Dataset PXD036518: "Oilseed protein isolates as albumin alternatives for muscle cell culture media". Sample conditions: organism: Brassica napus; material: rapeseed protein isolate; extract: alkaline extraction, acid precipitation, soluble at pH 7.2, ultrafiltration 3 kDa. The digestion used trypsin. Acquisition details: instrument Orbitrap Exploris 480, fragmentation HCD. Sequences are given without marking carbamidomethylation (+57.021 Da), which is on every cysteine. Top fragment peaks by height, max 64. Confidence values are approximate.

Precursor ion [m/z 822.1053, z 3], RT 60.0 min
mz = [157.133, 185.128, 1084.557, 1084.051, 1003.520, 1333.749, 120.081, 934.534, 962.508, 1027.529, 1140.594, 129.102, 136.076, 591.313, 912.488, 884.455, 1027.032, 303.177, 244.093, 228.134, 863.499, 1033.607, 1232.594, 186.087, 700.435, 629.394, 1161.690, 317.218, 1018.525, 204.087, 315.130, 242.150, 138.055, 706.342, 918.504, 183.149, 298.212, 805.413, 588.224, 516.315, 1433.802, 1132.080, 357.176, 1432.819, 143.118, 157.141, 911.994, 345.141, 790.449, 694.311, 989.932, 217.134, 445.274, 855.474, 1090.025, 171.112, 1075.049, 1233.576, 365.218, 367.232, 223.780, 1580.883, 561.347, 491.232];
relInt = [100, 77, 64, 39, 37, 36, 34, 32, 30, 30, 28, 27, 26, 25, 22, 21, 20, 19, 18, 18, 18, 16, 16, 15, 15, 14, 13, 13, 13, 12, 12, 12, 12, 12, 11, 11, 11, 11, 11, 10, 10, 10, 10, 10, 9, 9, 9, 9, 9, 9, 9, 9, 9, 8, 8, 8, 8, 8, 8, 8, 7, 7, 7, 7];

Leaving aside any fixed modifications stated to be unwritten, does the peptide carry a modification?
No modification to report.

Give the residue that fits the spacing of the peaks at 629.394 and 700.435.
Delta = 71.041; match: alanine (A) (residue mass 71.037).

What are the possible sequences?
  ALLNETNEFVGDKVAYALAQGLK (99%)

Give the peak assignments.
317.218 y3 | 445.274 y4 | 516.315 y5 | 629.394 y6 | 700.435 y7 | 863.499 y8 | 934.534 y9 | 1033.607 y10 | 1161.690 y11 | 1333.749 y13 | 1432.819 y14 | 790.449 y15 2+ | 911.994 y17 2+ | 962.508 y18 2+ | 1027.032 y19 2+ | 1084.051 y20 2+ | 1140.594 y21 2+ | 185.128 b2 | 298.212 b3 | 129.102 y1-H2O | 1018.525 y19-NH3 2+ | 1075.049 y20-H2O 2+ | 1132.080 y21-NH3 2+ | 157.133 a2 | 143.118 internal-VA-CO | 171.112 internal-VA | 186.087 internal-QG | 228.134 internal-LN | 244.093 internal-NE | 345.141 internal-NET | 357.176 internal-LNE | 120.081 F immonium | 136.076 Y immonium | 1027.529 y19 2+ isotope | 1084.557 y20 2+ isotope

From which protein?
Triosephosphate isomerase, cytosolic (HID58_014225, A0ABQ8DGN9, Brassica napus), residues 132 to 154 (other genes whose proteins hold it: 2).

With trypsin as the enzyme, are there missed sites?
Count: 1. Location: after K13.

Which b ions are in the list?
b2 and b3.